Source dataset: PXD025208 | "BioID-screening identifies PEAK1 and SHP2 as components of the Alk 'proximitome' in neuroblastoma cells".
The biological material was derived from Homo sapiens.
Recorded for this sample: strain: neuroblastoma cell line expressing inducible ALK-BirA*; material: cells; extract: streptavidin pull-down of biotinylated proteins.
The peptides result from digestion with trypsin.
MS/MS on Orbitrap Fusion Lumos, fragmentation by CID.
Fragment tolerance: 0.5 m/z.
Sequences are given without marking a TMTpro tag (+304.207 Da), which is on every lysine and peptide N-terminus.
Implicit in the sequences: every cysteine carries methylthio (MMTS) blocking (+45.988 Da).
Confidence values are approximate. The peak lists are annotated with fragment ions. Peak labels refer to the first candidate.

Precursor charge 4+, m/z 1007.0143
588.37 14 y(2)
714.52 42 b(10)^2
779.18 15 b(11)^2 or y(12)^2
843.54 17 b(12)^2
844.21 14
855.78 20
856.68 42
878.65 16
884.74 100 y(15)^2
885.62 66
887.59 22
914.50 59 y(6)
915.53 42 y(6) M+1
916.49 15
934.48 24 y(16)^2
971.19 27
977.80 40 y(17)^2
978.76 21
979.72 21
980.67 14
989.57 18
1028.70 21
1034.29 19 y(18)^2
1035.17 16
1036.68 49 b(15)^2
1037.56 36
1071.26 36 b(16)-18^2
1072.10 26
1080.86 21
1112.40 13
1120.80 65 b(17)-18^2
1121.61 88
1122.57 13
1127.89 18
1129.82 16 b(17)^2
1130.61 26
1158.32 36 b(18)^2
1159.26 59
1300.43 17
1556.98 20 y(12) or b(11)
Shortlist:
#1 DTLPQSESHQEESWLSVGPGGEITELPASAHK - 90%
Modifications: only the fixed ones
Intensity explained: 48%
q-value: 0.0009
Protein match: Transcription termination factor 1 (TTF1, Q15361)
Location: 185-216
Taxon: Homo sapiens
Observed mass: 4024.028 Da
Residues the ladder does not order: D1-Q10, S13-W14, P19-L26, P27-A30, H31-K32